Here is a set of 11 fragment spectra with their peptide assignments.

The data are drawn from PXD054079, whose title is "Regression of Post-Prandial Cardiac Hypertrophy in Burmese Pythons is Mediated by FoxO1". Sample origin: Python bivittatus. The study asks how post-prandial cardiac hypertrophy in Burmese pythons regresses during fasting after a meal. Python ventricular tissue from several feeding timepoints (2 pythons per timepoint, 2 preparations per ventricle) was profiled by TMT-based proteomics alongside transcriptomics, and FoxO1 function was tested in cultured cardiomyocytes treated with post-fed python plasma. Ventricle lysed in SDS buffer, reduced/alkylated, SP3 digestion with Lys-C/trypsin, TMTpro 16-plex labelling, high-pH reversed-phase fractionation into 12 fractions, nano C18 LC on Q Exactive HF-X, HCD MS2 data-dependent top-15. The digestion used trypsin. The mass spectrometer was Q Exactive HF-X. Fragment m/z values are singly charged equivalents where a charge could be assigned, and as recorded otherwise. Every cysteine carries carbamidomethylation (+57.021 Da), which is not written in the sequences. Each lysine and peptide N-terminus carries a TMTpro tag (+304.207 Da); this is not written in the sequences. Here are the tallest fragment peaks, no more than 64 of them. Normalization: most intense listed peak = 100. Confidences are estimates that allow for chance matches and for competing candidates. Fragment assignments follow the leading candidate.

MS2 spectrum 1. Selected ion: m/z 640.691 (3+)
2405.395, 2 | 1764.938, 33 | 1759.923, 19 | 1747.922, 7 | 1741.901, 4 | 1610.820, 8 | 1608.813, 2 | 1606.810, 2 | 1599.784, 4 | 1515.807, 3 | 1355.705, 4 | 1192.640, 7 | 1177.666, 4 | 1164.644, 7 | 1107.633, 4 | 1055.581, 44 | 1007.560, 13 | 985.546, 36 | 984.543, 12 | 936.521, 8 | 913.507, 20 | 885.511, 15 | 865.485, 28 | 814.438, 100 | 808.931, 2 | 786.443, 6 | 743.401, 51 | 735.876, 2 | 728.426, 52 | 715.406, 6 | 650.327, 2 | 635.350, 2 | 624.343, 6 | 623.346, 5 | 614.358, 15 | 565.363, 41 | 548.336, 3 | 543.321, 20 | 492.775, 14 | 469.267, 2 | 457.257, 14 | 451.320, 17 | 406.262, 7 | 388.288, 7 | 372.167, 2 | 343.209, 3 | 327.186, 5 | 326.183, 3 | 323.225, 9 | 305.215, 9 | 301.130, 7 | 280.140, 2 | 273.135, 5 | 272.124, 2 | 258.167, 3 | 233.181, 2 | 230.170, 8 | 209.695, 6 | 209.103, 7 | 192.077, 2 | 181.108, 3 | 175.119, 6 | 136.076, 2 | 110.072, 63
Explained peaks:
  451.320 y1 +K
  565.363 y2 +N
  728.426 y3 +Y
  865.485 y4 +H
  936.521 y5 +A
  1007.560 y6 +A
  1177.666 y8 +AV
  406.262 b1 +T
  543.321 b2 +H
  614.358 b3 +A
  743.401 b4 +E
  814.438 b5 +A
  913.507 b6 +V
  457.257 b6²⁺
  984.543 b7 +A
  492.775 b7²⁺
  1055.581 b8 +A
  1192.640 b9 +H
  1355.705 b10 +Y
  548.336 y2-NH3
  715.406 a4
  786.443 a5
  885.511 a6
  1164.644 a9
  181.108 HA-CO internal
  209.103 HA internal
  272.124 AEA internal
  273.135 HY-CO internal
  280.140 AAH internal
  301.130 HY internal
  372.167 AHY internal
  110.072 immonium H
  136.076 immonium Y
  305.215 whole tag
Matches: {"THAEAVAAHYNK": "firm, 99%"}

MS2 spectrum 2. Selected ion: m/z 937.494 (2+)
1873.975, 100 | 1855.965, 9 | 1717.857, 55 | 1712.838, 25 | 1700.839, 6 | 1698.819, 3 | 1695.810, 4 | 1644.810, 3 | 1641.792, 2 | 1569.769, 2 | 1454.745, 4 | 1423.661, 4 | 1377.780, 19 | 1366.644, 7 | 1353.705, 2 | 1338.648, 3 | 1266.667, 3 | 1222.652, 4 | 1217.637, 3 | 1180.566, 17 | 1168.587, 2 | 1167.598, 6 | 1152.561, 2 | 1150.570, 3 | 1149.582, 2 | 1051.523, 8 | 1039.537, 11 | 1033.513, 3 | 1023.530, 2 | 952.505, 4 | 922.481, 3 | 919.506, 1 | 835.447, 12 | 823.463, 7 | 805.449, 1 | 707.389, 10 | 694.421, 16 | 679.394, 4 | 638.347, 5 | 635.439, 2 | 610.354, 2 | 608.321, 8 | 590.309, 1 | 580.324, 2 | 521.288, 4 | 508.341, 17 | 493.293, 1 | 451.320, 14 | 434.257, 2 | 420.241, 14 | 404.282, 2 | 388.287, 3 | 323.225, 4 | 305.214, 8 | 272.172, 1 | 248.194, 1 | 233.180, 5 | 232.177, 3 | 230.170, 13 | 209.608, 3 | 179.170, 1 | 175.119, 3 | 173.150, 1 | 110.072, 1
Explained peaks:
  451.320 y1 +K
  508.341 y2 +G
  694.421 y3 +W
  823.463 y4 +E
  952.505 y5 +E
  1039.537 y6 +S
  1167.598 y7 +Q
  1266.667 y8 +V
  1353.705 y9 +S
  1454.745 y10 +T
  420.241 b1 +D
  521.288 b2 +T
  608.321 b3 +S
  707.389 b4 +V
  835.447 b5 +Q
  922.481 b6 +S
  1051.523 b7 +E
  1180.566 b8 +E
  1366.644 b9 +W
  1423.661 b10 +G
  805.449 y4-H2O
  1149.582 y7-H2O
  1150.570 y7-NH3
  590.309 b3-H2O
  1033.513 b7-H2O
  493.293 a2
  580.324 a3
  679.394 a4
  1023.530 a7
  1338.648 a9
  1873.975 prec
  305.214 whole tag
Matches: {"DTSVQSEEWGK": "firm, 99%"}

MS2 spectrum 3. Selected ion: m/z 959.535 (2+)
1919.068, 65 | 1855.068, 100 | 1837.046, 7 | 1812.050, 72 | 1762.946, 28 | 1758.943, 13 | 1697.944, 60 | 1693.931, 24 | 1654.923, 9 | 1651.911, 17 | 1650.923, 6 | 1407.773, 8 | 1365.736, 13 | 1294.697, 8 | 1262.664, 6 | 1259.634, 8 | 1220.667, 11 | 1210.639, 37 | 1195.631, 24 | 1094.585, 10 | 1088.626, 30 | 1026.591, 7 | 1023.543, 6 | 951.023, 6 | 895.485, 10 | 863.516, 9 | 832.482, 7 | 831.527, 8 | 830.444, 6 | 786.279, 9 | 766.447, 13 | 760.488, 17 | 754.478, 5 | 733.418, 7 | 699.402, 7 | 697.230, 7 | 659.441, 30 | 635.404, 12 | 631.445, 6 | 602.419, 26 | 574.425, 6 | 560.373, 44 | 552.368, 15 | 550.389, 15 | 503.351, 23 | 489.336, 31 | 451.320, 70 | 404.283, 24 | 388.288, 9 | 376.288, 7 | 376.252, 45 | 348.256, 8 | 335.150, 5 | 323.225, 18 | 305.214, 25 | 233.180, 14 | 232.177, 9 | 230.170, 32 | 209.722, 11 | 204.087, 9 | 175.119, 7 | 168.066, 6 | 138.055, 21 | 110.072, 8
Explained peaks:
  451.320 y1 +K
  552.368 y2 +T
  699.402 y3 +M(+15.99)
  830.444 y4 +M
  1259.634 y8
  376.252 b1 +A
  489.336 b2 +I
  560.373 b3 +A
  659.441 b4 +V
  760.488 b5 +T
  831.527 b6 +A
  1088.626 b8 +QE
  635.404 y3-CH4SO
  766.447 y4-CH4SO
  895.485 y5-CH4SO
  1023.543 y6-CH4SO
  1094.585 y7-CH4SO
  1195.631 y8-CH4SO
  1294.697 y9-CH4SO
  1365.736 y10-CH4SO
  348.256 a1
  631.445 a4
  951.023 prec-NH3²⁺
  305.214 whole tag
Matches: {"AIAVTAQEMM(+15.99)TK": "good, 95%"}

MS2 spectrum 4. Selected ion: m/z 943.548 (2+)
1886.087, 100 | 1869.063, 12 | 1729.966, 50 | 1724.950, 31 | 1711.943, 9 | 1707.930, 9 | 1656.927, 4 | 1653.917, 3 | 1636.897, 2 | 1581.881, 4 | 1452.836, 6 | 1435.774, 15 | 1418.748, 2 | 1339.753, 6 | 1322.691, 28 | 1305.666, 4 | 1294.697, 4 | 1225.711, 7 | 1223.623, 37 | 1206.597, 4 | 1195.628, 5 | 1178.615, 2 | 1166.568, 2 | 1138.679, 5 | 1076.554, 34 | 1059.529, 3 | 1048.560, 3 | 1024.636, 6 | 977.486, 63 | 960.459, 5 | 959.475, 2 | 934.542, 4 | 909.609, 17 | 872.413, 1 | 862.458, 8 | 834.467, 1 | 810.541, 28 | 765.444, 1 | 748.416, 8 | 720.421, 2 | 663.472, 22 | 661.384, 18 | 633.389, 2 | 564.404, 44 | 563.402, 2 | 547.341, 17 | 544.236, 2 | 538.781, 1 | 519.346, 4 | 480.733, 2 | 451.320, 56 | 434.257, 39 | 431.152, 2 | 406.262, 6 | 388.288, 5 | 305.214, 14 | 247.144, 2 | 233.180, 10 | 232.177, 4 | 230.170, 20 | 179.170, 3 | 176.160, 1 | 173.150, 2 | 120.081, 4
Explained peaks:
  451.320 y1 +K
  564.404 y2 +L
  663.472 y3 +V
  810.541 y4 +F
  909.609 y5 +V
  1024.636 y6 +D
  1138.679 y7 +N
  1225.711 y8 +S
  1339.753 y9 +N
  1452.836 y10 +L
  434.257 b1 +E
  547.341 b2 +L
  661.384 b3 +N
  748.416 b4 +S
  862.458 b5 +N
  977.486 b6 +D
  1076.554 b7 +V
  1223.623 b8 +F
  1322.691 b9 +V
  1435.774 b10 +L
  959.475 b6-H2O
  960.459 b6-NH3
  1059.529 b7-NH3
  1206.597 b8-NH3
  1305.666 b9-NH3
  1418.748 b10-NH3
  406.262 a1
  519.346 a2
  633.389 a3
  720.421 a4
  834.467 a5
  1048.560 a7
  1195.628 a8
  1294.697 a9
  934.542 prec-H2O²⁺
  1886.087 prec
  247.144 VF internal
  431.152 NSND internal
  120.081 immonium F
  305.214 whole tag
Matches: {"ELNSNDVFVLK": "firm, 99%"}

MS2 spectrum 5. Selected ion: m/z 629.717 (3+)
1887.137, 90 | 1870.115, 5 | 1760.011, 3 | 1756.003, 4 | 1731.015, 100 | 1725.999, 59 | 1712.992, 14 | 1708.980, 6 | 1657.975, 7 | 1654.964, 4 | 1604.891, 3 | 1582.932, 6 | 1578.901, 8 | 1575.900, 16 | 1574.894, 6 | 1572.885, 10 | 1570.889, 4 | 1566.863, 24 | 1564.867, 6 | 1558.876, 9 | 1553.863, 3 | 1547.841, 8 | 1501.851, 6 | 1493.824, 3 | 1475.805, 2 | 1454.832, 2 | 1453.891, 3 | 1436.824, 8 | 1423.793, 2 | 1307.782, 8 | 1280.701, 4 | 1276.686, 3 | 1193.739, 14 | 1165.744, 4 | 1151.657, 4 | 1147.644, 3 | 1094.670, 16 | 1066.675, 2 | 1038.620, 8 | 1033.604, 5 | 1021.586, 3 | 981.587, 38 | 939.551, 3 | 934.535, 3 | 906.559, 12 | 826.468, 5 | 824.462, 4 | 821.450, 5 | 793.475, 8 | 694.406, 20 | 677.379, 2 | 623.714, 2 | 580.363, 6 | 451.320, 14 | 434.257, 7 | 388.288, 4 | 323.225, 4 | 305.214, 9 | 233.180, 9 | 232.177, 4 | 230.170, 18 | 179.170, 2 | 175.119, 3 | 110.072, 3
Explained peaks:
  451.320 y1 +K
  580.363 y2 +E
  694.406 y3 +N
  793.475 y4 +V
  906.559 y5 +L
  1021.586 y6 +D
  1453.891 y7 +K
  434.257 b1 +E
  981.587 b3 +KD
  1094.670 b4 +L
  1193.739 b5 +V
  1307.782 b6 +N
  1436.824 b7 +E
  677.379 y3-NH3
  1066.675 a4
  1165.744 a5
  623.714 prec-H2O³⁺
  1887.137 prec
  305.214 whole tag
Matches: {"EKDLVNEK": "firm, 99%"}

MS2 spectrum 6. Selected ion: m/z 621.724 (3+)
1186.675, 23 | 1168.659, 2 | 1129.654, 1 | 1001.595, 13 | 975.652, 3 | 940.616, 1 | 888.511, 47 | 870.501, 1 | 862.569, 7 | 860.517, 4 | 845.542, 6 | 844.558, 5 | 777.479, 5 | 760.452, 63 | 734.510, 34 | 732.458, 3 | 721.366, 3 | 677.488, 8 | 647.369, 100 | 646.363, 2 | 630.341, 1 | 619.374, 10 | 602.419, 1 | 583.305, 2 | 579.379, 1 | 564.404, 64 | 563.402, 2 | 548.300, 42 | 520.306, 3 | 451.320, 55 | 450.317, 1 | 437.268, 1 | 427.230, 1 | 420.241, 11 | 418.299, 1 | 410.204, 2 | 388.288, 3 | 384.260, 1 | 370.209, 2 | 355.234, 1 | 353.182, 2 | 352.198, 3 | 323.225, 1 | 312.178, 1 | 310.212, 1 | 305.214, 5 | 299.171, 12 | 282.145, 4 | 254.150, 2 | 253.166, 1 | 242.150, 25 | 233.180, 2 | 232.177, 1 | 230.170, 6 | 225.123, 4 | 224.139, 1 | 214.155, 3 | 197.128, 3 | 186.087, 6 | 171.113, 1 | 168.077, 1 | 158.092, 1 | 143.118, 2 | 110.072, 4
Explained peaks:
  451.320 y1 +K
  564.404 y2 +L
  677.488 y3 +I
  734.510 y4 +G
  862.569 y5 +Q
  975.652 y6 +L
  420.241 b1 +D
  548.300 b2 +Q
  647.369 b3 +V
  760.452 b4 +L
  888.511 b5 +Q
  1001.595 b6 +L
  1129.654 b7 +Q
  1186.675 b8 +G
  845.542 y5-NH3
  630.341 b3-NH3
  870.501 b5-H2O
  1168.659 b8-H2O
  520.306 a2
  619.374 a3
  732.458 a4
  860.517 a5
  143.118 GI-CO internal
  158.092 QG-CO internal
  171.113 GI internal
  186.087 QG internal
  214.155 LQ-CO internal
  242.150 LQ internal
  299.171 LQG internal
  355.234 LQL internal
  370.209 QLQ internal
  427.230 QLQG internal
  305.214 whole tag
Matches: {"DQVLQLQGILK": "firm, 99%"}

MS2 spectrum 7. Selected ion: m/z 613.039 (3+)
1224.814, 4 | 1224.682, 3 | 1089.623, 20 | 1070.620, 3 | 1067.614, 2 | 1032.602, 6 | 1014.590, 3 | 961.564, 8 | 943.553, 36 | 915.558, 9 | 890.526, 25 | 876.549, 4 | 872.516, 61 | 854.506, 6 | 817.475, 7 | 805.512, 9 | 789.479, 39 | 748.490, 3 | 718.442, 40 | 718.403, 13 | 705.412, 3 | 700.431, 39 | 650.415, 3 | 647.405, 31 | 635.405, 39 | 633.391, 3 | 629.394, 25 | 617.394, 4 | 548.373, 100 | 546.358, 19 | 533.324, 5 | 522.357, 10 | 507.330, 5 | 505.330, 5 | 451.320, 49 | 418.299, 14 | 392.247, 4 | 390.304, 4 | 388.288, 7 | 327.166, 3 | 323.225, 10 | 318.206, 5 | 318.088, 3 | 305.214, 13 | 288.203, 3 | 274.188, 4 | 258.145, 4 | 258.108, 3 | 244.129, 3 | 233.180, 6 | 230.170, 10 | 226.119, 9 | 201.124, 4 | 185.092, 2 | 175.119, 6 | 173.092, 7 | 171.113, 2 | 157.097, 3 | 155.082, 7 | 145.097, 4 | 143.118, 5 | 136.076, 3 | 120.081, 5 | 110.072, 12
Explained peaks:
  451.320 y1 +K
  548.373 y2 +P
  635.405 y3 +S
  318.206 y3²⁺
  748.490 y4 +I
  805.512 y5 +G
  876.549 y6 +A
  418.299 b1 +I
  546.358 b2 +Q
  647.405 b3 +T
  718.442 b4 +A
  789.479 b5 +A
  890.526 b6 +T
  961.564 b7 +A
  1032.602 b8 +A
  1089.623 b9 +G
  617.394 y3-H2O
  629.394 b3-H2O
  700.431 b4-H2O
  872.516 b6-H2O
  943.553 b7-H2O
  1014.590 b8-H2O
  390.304 a1
  143.118 GI-CO internal
  145.097 TA-CO internal
  155.082 TA-H2O internal
  157.097 SP-CO internal
  171.113 GI internal
  173.092 TA internal
  185.092 SP internal
  201.124 IS internal
  226.119 TAA-H2O internal
  244.129 TAA internal
  258.145 GIS internal
  305.214 whole tag
Matches: {"IQTAATAAGISPK": "firm, 99%"}

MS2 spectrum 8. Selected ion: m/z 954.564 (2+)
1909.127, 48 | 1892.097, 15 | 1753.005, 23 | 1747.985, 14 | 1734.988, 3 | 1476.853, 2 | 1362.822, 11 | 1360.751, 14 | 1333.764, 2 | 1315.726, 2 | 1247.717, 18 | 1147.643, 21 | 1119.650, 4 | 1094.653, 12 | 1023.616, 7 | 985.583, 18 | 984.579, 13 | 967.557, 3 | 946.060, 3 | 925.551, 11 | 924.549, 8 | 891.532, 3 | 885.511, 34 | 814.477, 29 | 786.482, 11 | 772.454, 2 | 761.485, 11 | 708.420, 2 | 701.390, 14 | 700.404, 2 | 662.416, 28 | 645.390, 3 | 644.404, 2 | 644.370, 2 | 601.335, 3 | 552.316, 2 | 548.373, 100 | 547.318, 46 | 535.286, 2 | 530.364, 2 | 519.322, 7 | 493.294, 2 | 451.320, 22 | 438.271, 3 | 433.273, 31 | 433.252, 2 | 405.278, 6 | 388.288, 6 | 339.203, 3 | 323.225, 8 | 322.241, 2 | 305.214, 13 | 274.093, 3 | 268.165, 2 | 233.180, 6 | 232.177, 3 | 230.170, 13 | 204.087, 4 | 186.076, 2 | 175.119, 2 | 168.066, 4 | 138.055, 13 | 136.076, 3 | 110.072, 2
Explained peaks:
  451.320 y1 +K
  548.373 y2 +P
  662.416 y3 +N
  761.485 y4 +V
  924.549 y5 +Y
  1023.616 y6 +V
  1094.653 y7 +A
  433.273 b1 +Q
  547.318 b2 +N
  644.370 b3 +P
  701.390 b4 +G
  814.477 b5 +I
  885.511 b6 +A
  984.579 b7 +V
  1147.643 b8 +Y
  1360.751 b10 +VN
  530.364 y2-H2O
  644.404 y3-H2O
  645.390 y3-NH3
  967.557 b7-NH3
  405.278 a1
  519.322 a2
  786.482 a5
  1119.650 a8
  268.165 PGI internal
  339.203 PGIA internal
  438.271 PGIAV internal
  601.335 PGIAVY internal
  136.076 immonium Y
  305.214 whole tag
Matches: {"QNPGIAVYVNPK": "firm, 99%"}

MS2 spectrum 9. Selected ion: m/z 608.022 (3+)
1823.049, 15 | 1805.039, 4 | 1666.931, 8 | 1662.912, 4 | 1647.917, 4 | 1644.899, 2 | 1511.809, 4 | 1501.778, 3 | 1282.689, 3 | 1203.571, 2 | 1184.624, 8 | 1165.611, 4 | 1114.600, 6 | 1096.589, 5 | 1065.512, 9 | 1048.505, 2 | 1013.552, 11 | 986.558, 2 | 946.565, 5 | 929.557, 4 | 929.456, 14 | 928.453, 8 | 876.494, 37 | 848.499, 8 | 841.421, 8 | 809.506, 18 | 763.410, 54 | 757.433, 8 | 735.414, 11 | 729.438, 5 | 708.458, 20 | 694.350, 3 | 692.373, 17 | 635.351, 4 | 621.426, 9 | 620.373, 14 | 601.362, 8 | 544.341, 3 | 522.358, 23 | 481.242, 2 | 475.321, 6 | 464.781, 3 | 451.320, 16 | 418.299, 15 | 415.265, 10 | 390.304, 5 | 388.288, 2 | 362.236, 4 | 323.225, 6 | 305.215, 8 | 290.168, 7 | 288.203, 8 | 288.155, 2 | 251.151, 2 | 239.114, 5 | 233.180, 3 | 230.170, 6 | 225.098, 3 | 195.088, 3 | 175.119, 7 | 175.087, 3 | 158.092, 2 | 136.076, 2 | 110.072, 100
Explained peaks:
  451.320 y1 +K
  522.358 y2 +A
  621.426 y3 +V
  708.458 y4 +S
  809.506 y5 +T
  946.565 y6 +H
  362.236 b1 +G
  475.321 b2 +L
  635.351 b3 +C
  692.373 b4 +G
  763.410 b5 +A
  876.494 b6 +I
  1013.552 b7 +H
  1114.600 b8 +T
  464.781 y6-H2O²⁺
  1096.589 b8-H2O
  1282.689 b10-H2O
  735.414 a5
  848.499 a6
  239.114 HT internal
  251.151 IH internal
  288.155 TSV internal
  110.072 immonium H
  305.215 whole tag
Matches: {"GLCGAIHTSVAK": "firm, 99%"}

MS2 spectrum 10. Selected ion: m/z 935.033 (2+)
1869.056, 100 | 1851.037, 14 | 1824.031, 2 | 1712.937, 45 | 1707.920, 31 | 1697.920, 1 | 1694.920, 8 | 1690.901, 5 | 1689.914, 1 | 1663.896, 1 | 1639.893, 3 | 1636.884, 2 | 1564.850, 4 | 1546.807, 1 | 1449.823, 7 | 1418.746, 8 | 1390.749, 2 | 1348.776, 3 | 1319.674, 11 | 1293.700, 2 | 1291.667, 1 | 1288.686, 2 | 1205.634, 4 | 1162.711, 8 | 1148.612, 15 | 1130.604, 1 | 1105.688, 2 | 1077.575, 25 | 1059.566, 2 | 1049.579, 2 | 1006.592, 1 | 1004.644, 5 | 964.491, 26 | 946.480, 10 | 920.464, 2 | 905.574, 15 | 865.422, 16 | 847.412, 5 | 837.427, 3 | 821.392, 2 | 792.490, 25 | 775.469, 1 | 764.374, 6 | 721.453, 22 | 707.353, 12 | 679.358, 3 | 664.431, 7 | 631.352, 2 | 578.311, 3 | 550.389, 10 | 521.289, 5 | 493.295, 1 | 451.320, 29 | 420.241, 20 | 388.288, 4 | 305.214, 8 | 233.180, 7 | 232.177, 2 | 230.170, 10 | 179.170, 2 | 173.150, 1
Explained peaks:
  451.320 y1 +K
  550.389 y2 +V
  664.431 y3 +N
  721.453 y4 +G
  792.490 y5 +A
  905.574 y6 +I
  1004.644 y7 +V
  1105.688 y8 +T
  1162.711 y9 +G
  1348.776 y11 +GE
  1449.823 y12 +T
  420.241 b1 +D
  521.289 b2 +T
  578.311 b3 +G
  707.353 b4 +E
  764.374 b5 +G
  865.422 b6 +T
  964.491 b7 +V
  1077.575 b8 +I
  1148.612 b9 +A
  1205.634 b10 +G
  1319.674 b11 +N
  1418.746 b12 +V
  775.469 y5-NH3
  847.412 b6-H2O
  946.480 b7-H2O
  1059.566 b8-H2O
  1130.604 b9-H2O
  493.295 a2
  679.358 a4
  837.427 a6
  1049.579 a8
  1390.749 a12
  1869.056 prec
  305.214 whole tag
Matches: {"DTGEGTVIAGNVK": "firm, 99%"}

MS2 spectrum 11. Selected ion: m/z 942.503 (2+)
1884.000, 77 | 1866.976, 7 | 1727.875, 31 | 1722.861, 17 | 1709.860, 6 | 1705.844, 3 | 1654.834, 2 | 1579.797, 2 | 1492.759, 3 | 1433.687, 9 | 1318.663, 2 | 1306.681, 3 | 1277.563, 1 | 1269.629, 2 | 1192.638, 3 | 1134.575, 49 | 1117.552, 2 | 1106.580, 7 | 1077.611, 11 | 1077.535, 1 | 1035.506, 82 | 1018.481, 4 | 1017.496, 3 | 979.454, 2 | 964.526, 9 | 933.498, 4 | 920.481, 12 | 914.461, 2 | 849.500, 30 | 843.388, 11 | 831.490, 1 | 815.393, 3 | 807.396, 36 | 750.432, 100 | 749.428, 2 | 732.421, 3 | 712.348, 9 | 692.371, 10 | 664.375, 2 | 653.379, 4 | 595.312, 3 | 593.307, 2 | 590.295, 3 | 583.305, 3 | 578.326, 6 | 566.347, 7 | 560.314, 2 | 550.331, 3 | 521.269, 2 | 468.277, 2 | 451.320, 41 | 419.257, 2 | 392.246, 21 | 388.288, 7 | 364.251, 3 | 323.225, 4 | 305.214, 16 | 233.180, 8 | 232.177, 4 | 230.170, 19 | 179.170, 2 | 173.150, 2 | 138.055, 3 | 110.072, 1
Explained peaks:
  451.320 y1 +K
  566.347 y2 +D
  653.379 y3 +S
  750.432 y4 +P
  849.500 y5 +V
  964.526 y6 +D
  1077.611 y7 +L
  1192.638 y8 +D
  1306.681 y9 +N
  1492.759 y10 +W
  392.246 b1 +S
  578.326 b2 +W
  692.371 b3 +N
  807.396 b4 +D
  920.481 b5 +L
  1035.506 b6 +D
  1134.575 b7 +V
  1318.663 b9 +PS
  1433.687 b10 +D
  732.421 y4-H2O
  831.490 y5-H2O
  560.314 b2-H2O
  1017.496 b6-H2O
  1018.481 b6-NH3
  1117.552 b7-NH3
  364.251 a1
  550.331 a2
  664.375 a3
  1106.580 a7
  933.498 prec-H2O²⁺
  1884.000 prec
  305.214 whole tag
Matches: {"SWNDLDVPSDK": "firm, 99%"}